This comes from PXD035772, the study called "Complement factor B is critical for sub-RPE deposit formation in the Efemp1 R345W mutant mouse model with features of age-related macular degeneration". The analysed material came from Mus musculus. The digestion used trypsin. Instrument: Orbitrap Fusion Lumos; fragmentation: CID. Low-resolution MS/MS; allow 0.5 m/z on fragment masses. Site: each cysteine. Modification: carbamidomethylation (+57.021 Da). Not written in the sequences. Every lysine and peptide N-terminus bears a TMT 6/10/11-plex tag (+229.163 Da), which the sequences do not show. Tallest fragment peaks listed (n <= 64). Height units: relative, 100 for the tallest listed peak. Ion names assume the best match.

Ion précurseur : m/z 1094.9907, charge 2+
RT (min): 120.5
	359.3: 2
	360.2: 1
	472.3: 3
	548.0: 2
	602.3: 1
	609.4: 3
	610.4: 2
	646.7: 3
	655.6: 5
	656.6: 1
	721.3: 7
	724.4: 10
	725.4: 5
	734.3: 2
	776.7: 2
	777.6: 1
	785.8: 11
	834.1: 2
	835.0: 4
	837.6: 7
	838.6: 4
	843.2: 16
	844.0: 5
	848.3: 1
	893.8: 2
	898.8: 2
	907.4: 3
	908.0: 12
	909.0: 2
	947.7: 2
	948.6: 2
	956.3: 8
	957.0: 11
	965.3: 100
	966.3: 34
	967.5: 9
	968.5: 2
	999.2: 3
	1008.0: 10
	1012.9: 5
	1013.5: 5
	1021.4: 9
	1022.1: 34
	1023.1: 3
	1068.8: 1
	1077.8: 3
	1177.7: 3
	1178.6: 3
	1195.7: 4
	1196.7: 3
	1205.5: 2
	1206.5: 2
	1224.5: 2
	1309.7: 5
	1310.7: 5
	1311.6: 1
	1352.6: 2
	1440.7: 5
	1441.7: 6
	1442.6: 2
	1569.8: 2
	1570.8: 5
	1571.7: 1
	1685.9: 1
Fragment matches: 359.3 b1 +E, 472.3 b2 +I, 609.4 b3 +H, 724.4 b4 +D, 837.6 b5 +L, 1195.7 b8 +EQT, 1309.7 b9 +N, 1440.7 b10 +M, 1569.8 b11 +E, 785.8 b11++, 843.2 b12++ +D, 965.3 b14++ +ED, 1021.4 b15++ +I, 1205.5 y10-H2O, 1177.7 b8-H2O, 1178.6 b8-NH3, 610.4 b3 M+1, 725.4 b4 M+1, 838.6 b5 M+1, 1196.7 b8 M+1, 1310.7 b9 M+1, 1441.7 b10 M+1
Candidates:
  EIHDLEQTNMEDEDIE, probability 0.99
Mods: only the fixed ones
Formula: C87[13C]4H142N21[15N]O38S
Mass error: -0.6 ppm
Share of listed intensity explained: 50%
Bonds covered: 12 of 15
Precursor neutral mass: 2187.967 Da
Order not shown by the fragments: E6-T8, E13-D14